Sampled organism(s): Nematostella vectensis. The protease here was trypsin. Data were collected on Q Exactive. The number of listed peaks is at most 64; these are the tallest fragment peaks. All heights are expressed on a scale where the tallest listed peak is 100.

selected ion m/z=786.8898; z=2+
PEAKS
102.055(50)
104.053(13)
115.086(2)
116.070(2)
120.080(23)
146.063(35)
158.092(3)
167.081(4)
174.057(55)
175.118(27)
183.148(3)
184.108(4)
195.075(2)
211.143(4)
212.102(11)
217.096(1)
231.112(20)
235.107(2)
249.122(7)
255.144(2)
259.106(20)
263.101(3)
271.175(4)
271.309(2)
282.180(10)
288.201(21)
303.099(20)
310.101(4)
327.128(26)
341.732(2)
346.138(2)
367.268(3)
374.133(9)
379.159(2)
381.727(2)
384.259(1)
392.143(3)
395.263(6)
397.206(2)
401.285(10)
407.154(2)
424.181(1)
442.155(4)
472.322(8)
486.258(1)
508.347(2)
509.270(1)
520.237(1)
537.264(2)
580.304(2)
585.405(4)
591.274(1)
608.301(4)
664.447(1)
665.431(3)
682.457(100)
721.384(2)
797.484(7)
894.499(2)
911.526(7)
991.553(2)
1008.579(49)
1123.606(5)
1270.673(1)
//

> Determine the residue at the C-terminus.
Arginine, written R.

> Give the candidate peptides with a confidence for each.
[Acetyl]-MEFDPNDPLAILR - secure, 99%

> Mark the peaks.
175.118 [y1], 288.201 [y2], 401.285 [y3], 472.322 [y4], 585.405 [y5], 682.457 [y6], 341.732 [y6²⁺], 797.484 [y7], 911.526 [y8], 1008.579 [y9], 1123.606 [y10], 1270.673 [y11], 174.057 [b1], 303.099 [b2], 158.092 [y1-NH3], 271.175 [y2-NH3], 384.259 [y3-NH3], 665.431 [y6-NH3], 894.499 [y8-NH3], 991.553 [y9-NH3], 146.063 [a1], 183.148 [PL-CO internal], 184.108 [PN-CO internal], 211.143 [PL internal], 212.102 [PN internal], 235.107 [FD-CO internal], 263.101 [FD internal], 282.180 [PLA internal], 327.128 [DPN internal], 374.133 [EFD-H2O internal], 392.143 [EFD internal], 395.263 [PLAI internal], 397.206 [DPLA internal], 424.181 [PNDP internal], 442.155 [DPND internal], 508.347 [PLAIL internal], 537.264 [PNDPL internal], 608.301 [PNDPLA internal], 102.055 [Imm-E], 104.053 [Imm-M], 120.080 [Imm-F]

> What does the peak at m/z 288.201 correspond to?
m/z: 288.201 | Ion: y2 | Description: the last 2 residues (LR), charge 1+

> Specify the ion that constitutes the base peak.
m/z 682.457 is y6: the last 6 residues (PLAILR), charge 1+.